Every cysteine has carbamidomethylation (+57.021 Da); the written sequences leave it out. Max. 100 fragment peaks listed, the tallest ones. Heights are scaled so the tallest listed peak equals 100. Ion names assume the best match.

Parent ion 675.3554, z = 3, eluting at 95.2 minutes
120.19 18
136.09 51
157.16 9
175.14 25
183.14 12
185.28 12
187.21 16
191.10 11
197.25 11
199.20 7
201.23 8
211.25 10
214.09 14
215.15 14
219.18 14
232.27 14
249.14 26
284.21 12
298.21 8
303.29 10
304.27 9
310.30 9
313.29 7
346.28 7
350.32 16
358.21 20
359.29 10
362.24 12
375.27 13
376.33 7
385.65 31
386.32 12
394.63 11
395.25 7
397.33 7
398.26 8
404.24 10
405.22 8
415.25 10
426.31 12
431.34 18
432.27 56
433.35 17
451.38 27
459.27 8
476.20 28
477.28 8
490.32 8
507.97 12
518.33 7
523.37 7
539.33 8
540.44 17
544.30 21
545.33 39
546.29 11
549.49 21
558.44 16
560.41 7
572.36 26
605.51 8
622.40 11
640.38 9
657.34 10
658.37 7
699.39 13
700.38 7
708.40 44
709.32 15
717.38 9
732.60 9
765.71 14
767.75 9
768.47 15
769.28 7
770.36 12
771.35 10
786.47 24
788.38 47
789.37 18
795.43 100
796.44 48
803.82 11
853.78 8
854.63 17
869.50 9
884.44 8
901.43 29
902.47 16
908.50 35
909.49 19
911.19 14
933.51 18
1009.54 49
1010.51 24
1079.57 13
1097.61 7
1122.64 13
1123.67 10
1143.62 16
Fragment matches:
y1	175.14
y3	375.27
y4	432.27
y5	545.33
y6	708.40
y7	795.43
y7 2+	398.26
y8	908.50
y9	1009.54
y10	1122.64
b2	249.14
b3	362.24
b4	476.20
b7	717.38
b8	788.38
b9	901.43
b9 2+	451.38
b10 2+	507.97
b11 2+	558.44
y1-H2O	157.16
y3-NH3	358.21
y4-NH3	415.25
b4-NH3	459.27
b8-H2O	770.36
b9-NH3	884.44
b11-H2O	1097.61
b11-H2O 2+	549.49
Imm-Y	136.09
y4 13C	433.35
b4 13C	477.28
y5 13C	546.29
y6 13C	709.32
b8 13C	789.37
b9 13C	902.47
y8 13C	909.49
y9 13C	1010.51
y10 13C	1123.67
Candidate: TM[+15.9949]LNPGSALLTLSYLGAER as its M+1 isotope
Match probability: 90%
Modified residues: oxidation on M2; Chemical formula: C88H147N23O29S; Neutral mass: 2023.044 Da (M+1 peak)

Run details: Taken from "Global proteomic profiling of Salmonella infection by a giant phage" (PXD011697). Conditions of this sample: organism: Salmonella enterica serovar Typhimurium; material: cells; medium: M9CA medium with glucose. Digestion protease: trypsin. Instrument: Orbitrap Fusion Lumos. Expect fragment mass errors of up to 0.5 m/z.